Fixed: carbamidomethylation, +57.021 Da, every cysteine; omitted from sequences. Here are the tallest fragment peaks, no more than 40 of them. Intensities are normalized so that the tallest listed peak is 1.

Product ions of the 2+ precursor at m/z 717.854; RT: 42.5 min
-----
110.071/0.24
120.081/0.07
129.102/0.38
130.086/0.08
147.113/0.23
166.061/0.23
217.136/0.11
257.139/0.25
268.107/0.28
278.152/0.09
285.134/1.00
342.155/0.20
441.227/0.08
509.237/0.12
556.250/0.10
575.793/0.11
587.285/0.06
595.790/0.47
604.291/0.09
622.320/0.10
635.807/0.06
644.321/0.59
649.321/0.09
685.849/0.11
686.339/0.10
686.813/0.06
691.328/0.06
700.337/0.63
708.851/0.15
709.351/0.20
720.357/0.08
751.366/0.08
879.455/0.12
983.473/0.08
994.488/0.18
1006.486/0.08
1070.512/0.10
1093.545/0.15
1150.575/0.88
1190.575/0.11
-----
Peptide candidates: {"FHGVDKELGSSMK": "near certain, 99%"}
Chemical formula: C62H99N17O20S
Share of listed intensity explained: 67%
Observed mass: 1433.693 Da
Order not fixed by the main ion series: G9-S10
Peaks accounted for: immonium H (110.071), immonium F (120.081), y1-H2O (129.102), y1-NH3 (130.086), y1 (147.113), a2 (257.139), y2 (278.152), b2 (285.134), b3 (342.155), b4 (441.227), y5 (509.237), b5 (556.250), y11^2 (575.793), y6 (622.320), y12^2 (644.321), precursor-H2O^2 (708.851), precursor-H2O^2+i (709.351), y7 (751.366), y8 (879.455), y9 (994.488), b10 (1070.512), y10 (1093.545), y11 (1150.575)

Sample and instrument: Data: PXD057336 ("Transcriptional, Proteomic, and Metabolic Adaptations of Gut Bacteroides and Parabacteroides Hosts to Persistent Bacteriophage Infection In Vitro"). Pellets and lyophilized supernatants were lysed in SDS/TEAB, reduced with DTT, alkylated with IAA and trypsin-digested on S-Trap columns. 1D nanoLC-MS/MS ran on a 75 cm C18 column with a 140 min gradient on an Orbitrap Exploris 480, top-15 DDA. enzyme=trypsin. Fragmentation by HCD; spectra measured on Orbitrap Exploris 480.